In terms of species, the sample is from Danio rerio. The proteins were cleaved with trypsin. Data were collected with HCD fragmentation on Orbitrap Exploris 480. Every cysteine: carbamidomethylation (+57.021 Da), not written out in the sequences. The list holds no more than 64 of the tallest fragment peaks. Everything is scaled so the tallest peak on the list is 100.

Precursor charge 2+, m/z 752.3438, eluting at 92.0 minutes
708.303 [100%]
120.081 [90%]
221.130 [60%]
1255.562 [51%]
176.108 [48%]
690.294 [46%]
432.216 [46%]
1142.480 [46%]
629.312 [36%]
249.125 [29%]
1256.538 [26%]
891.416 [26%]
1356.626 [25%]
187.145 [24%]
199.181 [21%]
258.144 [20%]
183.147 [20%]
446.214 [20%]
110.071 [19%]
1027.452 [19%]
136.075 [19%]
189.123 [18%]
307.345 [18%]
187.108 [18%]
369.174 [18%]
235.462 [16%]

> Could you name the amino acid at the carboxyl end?
L/I (leucine or isoleucine).

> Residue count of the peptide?
The peptide has 13 residues.

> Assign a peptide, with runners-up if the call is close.
FTLDCTHPVEDGI, 99%

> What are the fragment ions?
189.123 -> y2, 629.312 -> y6, 1027.452 -> y9, 1142.480 -> y10, 1255.562 -> y11, 1356.626 -> y12, 249.125 -> b2, 221.130 -> a2, 110.071 -> immonium H, 120.081 -> immonium F

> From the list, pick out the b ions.
b2.

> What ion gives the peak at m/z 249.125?
m/z 249.125 is assigned as b2, that is, the first 2 residues (FT), charge 1+.

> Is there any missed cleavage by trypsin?
No, none.

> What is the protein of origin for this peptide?
Large ribosomal subunit protein eL22 (rpl22, F1QG80), residues 35 to 47 (other genes whose proteins hold it: 1).